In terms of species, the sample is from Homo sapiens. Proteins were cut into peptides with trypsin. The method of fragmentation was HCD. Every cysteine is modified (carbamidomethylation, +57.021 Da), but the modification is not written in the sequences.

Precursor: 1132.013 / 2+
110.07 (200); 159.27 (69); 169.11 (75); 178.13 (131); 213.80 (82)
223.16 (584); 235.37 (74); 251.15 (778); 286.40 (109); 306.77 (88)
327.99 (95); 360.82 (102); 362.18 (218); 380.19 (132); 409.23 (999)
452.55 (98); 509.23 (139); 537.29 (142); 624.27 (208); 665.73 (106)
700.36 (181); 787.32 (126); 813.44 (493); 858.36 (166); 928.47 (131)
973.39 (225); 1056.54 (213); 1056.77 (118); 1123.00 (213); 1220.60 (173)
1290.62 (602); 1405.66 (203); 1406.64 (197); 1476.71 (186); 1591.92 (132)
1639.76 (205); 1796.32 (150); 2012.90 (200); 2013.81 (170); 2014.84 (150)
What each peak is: {"y3": 409.23, "y4": 537.29, "y5": 700.36, "y6": 813.44, "y7": 928.47, "y8": 1056.54, "y10": 1290.62, "y11": 1405.66, "y12": 1476.71, "y13": 1639.76, "b2": 251.15, "b3": 380.19, "b4": 509.23, "b5": 624.27, "b6": 787.32, "b7": 858.36, "b8": 973.39, "b3-H2O": 362.18, "a2": 223.16, "parent-H2O^2+": 1123.00, "imm. H": 110.07}
Putative peptide: HLEEDYADAYQDLYQPHR
Certainty: high
Mods: none | Protein match: Voltage-dependent L-type calcium channel subunit beta-3 (CACNB3, P54284) | Position in protein: 424-441 | Organism: Homo sapiens | Neutral mass: 2262.011 Da | Order taken from the database: H1-L2, A9-Y10, P16-R18